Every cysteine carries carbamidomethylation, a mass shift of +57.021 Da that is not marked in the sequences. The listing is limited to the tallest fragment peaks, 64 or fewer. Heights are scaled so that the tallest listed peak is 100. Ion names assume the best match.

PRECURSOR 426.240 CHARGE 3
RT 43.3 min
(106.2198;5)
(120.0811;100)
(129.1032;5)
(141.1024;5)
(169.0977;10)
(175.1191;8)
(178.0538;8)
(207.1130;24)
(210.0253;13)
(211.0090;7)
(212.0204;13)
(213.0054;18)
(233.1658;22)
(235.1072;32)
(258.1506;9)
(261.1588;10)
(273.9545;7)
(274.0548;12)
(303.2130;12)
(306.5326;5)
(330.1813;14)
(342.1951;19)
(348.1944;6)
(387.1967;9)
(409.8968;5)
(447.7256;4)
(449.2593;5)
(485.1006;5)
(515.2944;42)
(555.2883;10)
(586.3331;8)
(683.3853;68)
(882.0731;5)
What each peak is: 303.2130 -> y(2) +RK | 515.2944 -> y(4) +PD | 258.1506 -> y(4)^2 | 586.3331 -> y(5) +A | 683.3853 -> y(6) +P | 342.1951 -> y(6)^2 | 261.1588 -> b(2) +FL | 348.1944 -> b(3) +S | 129.1032 -> y(1)-H2O | 330.1813 -> b(3)-H2O | 233.1658 -> a(2) | 141.1024 -> int. PA-CO | 169.0977 -> int. PA | 207.1130 -> int. SF-CO | 235.1072 -> int. SF | 120.0811 -> imm. F
Rank 1: FLSFVPAPDRK (firm, 99%)
Theoretical neutral mass: 1275.6976 Da
Explained intensity: 74%
Bond coverage: 6 of 10
From protein: Protein-arginine deiminase type-4 (PADI4, Q9UM07)
Protein positions: 475-485
Taxon: Homo sapiens
Measured neutral mass: 1275.698 Da
Peptide ends: one end was not made by the enzyme

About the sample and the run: Protein cleavage by trypsin. Precursors were fragmented using HCD; instrument: Q Exactive.